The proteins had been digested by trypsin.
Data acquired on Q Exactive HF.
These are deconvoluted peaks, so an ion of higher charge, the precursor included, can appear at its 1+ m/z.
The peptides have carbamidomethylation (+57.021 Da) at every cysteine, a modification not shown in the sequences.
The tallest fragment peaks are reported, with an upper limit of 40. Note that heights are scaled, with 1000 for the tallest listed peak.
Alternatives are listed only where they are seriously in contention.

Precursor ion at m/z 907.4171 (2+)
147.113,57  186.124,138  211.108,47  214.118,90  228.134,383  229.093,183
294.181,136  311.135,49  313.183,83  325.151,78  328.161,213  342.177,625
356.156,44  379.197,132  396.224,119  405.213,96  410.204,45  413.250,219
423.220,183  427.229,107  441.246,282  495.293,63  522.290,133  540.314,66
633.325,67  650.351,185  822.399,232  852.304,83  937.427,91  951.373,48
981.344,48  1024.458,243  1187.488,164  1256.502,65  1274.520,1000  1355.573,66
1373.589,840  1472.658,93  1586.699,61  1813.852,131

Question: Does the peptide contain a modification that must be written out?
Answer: Yes. The peptide carries the following: dioxidation on M7.

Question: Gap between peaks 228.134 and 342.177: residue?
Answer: The gap comes to 114.043. The residue that fits is asparagine (N), residue mass 114.043.

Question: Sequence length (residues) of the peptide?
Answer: Length: 16 residues.

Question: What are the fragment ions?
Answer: 147.113 [y1 +K], 294.181 [y2 +F], 423.220 [y3 +E], 522.290 [y4 +V], 650.351 [y5 +Q], 822.399 [y7 +GD], 937.427 [y8 +D], 1024.458 [y9 +S], 1187.488 [y10 +M(+31.99)], 1274.520 [y11 +S], 1373.589 [y12 +V], 1472.658 [y13 +V], 1586.699 [y14 +N], 228.134 [b2 +IN], 342.177 [b3 +N], 441.246 [b4 +V], 540.314 [b5 +V], 405.213 [y3-H2O], 633.325 [y5-NH3], 1256.502 [y11-H2O], 1355.573 [y12-H2O], 211.108 [b2-NH3], 325.151 [b3-NH3], 413.250 [a4], 186.124 [internal-NV-CO], 214.118 [internal-NV], 229.093 [internal-NN], 328.161 [internal-NNV], 427.229 [internal-NNVV]

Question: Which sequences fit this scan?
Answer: INNVVSM(+31.99)SDGDQVEFK - highly likely, 90%